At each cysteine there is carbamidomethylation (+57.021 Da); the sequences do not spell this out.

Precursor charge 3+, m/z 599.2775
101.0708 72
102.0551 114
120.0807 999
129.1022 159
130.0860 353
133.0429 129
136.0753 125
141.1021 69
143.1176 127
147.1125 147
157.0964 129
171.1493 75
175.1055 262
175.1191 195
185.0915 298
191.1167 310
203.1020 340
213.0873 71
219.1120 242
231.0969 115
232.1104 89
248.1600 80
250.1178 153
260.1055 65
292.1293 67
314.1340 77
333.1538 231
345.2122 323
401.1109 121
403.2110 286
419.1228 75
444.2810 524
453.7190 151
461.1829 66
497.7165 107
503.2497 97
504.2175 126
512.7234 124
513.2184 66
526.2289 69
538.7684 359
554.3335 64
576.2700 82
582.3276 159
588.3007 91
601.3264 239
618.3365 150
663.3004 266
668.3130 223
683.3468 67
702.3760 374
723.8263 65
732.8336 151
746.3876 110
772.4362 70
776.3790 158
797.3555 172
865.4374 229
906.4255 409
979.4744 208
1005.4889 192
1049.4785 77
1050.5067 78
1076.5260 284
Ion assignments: 175.12 [y1 +R]; 403.21 [y3 +PM]; 618.34 [y5 +SK]; 746.39 [y6 +Q]; 906.43 [y7 +C]; 453.72 [y7^2]; 1005.49 [y8 +V]; 503.25 [y8^2]; 1076.53 [y9 +A]; 538.77 [y9^2]; 588.30 [y10^2 +V]; 668.31 [y11^2 +C]; 732.83 [y12^2 +E]; 797.36 [y13^2 +E]; 203.10 [b2 +TT]; 461.18 [b4 +EE]; 723.83 [y12-H2O^2]; 185.09 [b2-H2O]; 314.13 [b3-H2O]; 175.11 [a2]; 401.11 [int. EEC-H2O]; 419.12 [int. EEC]; 504.22 [int. CQSK]; 101.07 [Imm-Q]; 102.06 [Imm-E]; 133.04 [Imm-C(cam)]
Call: TTEECVAVCQSKPMR, 0.99
Calculated monoisotopic mass: 1794.8063 Da
Matched intensity: 40%
Measured neutral mass: 1794.811 Da
Residues whose order the peaks leave open: S11-K12, P13-M14
Further peaks fit a co-eluting peptide: FANYTGAQPTK [z=2] - 147.11 [y1]; 219.11 [b2]; 248.16 [y2]; 333.15 [b3]; 345.21 [y3]; 601.33 [y6]; 702.38 [y7]; 865.44 [y8]; 979.47 [y9]

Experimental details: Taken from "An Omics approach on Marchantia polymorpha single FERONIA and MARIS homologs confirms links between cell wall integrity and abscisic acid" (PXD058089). The biological material was derived from Marchantia polymorpha. Conditions of this sample: run type: fraction series; material: thallus with rhizoids; pooled conditions: Tak-1, Tak-2, Mpfer-1, Mpmri-1; extract: strong cation exchange fractionation; fraction: SCX fraction 6. The proteins underwent trypsin digestion. Precursors were fragmented using HCD; instrument: Q Exactive Plus.